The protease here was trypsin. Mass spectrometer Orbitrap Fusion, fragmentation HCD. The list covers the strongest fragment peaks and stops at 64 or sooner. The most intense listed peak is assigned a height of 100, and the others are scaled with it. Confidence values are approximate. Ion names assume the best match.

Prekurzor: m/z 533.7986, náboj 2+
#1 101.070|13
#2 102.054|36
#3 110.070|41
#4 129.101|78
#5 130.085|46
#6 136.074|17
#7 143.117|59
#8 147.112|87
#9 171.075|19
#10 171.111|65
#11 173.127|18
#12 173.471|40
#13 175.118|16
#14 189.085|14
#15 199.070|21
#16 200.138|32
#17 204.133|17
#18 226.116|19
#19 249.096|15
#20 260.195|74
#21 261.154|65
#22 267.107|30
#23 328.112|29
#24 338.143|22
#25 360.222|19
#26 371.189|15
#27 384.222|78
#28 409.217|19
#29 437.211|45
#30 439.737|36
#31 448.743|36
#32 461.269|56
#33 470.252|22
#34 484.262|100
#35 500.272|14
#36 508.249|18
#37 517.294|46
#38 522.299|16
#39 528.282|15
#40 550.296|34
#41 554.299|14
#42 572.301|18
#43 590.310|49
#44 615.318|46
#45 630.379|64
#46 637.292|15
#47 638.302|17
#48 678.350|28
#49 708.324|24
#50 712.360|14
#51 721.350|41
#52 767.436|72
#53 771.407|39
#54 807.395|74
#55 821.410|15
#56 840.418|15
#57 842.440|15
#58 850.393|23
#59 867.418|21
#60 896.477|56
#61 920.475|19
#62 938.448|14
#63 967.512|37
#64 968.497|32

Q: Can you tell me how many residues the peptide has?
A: Length: 9 residues.

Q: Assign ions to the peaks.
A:
147.11	y1
260.20	y2
517.29	y4
630.38	y5
767.44	y6
384.22	y6++
896.48	y7
448.74	y7++
967.51	y8
484.26	y8++
171.11	b2
437.21	b4
550.30	b5
678.35	b6
807.40	b7
920.48	b8
129.10	y1-H2O
130.09	y1-NH3
500.27	y4-NH3
439.74	y7-H2O++
143.12	a2
409.22	a4
522.30	a5
249.10	internal-EH-H2O
267.11	internal-EH
338.14	internal-AEH
371.19	internal-IQE
508.25	internal-EHIQ
101.07	immonium Q
102.05	immonium E
110.07	immonium H

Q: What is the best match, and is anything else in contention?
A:
  VAEHIQELK [very high, 99%]
Another precursor seems to contribute: ESEMETVGGK, charge 2, m/z 533.74; its peaks: y2 204.13, y3 261.15, y4 360.22, y5 461.27, y6 590.31, y7 721.35, y8 850.39